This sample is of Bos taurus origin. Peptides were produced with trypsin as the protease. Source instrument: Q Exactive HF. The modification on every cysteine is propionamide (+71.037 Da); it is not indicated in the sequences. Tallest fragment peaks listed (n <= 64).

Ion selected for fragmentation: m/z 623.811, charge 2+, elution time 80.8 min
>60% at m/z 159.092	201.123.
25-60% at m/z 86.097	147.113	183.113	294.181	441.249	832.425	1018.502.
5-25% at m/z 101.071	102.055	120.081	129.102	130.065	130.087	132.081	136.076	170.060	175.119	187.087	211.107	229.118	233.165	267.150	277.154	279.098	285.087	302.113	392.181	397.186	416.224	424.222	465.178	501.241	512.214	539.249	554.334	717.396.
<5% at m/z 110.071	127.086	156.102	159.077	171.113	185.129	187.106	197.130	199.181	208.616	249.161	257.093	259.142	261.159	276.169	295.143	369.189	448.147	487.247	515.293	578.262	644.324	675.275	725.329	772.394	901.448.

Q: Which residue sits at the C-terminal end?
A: Lysine (K).

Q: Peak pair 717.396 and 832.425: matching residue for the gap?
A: Between the peaks lies a gap of 115.029, matching aspartate (D), for which the residue mass is 115.027.

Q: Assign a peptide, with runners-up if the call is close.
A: EVWDYIFFK
P(correct): 0.99

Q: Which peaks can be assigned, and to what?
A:
147.113: y1
294.181: y2
441.249: y3
554.334: y4
717.396: y5
832.425: y6
1018.502: y7
229.118: b2
129.102: y1-H2O
130.087: y1-NH3
276.169: y2-H2O
277.154: y2-NH3
424.222: y3-NH3
501.241: y7-NH3++
211.107: b2-H2O
397.186: b3-H2O
512.214: b4-H2O
675.275: b5-H2O
102.055: a1
201.123: a2
233.165: internal IF-CO
261.159: internal IF
267.150: internal FF-CO
279.098: internal DY
295.143: internal FF
302.113: internal WD
392.181: internal DYI
465.178: internal WDY
539.249: internal DYIF
578.262: internal WDYI
86.097: immonium L/I
120.081: immonium F
136.076: immonium Y
159.092: immonium W

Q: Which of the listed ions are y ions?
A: y1, y2, y3, y4, y5, y6 and y7.

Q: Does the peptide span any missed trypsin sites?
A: None present.

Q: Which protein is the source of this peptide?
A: Leucine--tRNA ligase, cytoplasmic (LARS1, A0A3S5ZPT9), residues 633 to 641.

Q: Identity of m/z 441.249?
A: The peak at m/z 441.249 is the ion y3, which here means the last 3 residues (FFK), charge 1+.